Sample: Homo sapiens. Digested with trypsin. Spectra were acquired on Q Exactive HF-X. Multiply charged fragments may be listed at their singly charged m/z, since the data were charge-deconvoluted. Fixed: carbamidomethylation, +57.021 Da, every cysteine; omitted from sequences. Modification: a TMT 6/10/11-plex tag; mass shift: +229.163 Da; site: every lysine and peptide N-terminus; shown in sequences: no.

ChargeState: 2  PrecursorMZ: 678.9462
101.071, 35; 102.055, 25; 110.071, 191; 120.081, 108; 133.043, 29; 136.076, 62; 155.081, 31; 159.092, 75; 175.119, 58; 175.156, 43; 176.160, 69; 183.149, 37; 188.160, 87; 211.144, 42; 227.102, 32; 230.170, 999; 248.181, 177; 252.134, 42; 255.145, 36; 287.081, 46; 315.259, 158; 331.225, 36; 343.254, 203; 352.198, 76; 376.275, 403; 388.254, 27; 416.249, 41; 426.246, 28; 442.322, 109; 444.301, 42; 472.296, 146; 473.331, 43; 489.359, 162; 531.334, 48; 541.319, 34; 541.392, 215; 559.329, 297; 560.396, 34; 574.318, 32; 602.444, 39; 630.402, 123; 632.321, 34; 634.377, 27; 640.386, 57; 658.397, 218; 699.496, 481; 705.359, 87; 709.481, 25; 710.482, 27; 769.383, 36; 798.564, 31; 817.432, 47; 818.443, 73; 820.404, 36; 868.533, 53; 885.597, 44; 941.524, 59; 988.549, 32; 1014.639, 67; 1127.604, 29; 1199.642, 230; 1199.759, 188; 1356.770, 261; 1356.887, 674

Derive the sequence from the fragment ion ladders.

For precursor m/z 678.9462 and charge 2+: neutral mass 1355.878 Da.

y series (read from the C-terminus; start 19.018, water plus a proton):
y1 376.275: +357.257 = K(+229.16)
y2 489.359: +113.084 = L/I
y3 602.444: +113.085 = L/I
y4 699.496: +97.052 = P
y5 798.564: +99.068 = V
y6 885.597: +87.033 = S
y7 1014.639: +129.042 = E
Remainder from the last y ion to MH+: 342.25 = L/I with the terminal +229.16

Reading from the N-terminal end, the b series starts at a proton (1.007):
b1 343.254: +342.247 = L/I with the terminal +229.16
b2 472.296: +129.042 = E
b3 559.329: +87.033 = S
b4 658.397: +99.068 = V
b6 868.533: +210.136 = a mass that would fit L/I + P
Difference between MH+ less water and the last b ion: 470.34 = a mass that would fit K(+229.16) + L/I

The matching sequence is IESVPLLK, which has a calculated mass of 1355.879 Da. The ladders do not distinguish L from I.

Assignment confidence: 99%
Ions assigned: [(102.055, "immonium E"), (230.170, "tag ion"), (315.259, "a1"), (343.254, "b1"), (376.275, "y1"), (444.301, "a2"), (472.296, "b2"), (489.359, "y2"), (531.334, "a3"), (541.319, "b3-H2O"), (559.329, "b3"), (602.444, "y3"), (630.402, "a4"), (640.386, "b4-H2O"), (658.397, "b4"), (699.496, "y4"), (798.564, "y5"), (868.533, "b6"), (885.597, "y6"), (1014.639, "y7"), (1356.887, "precursor")]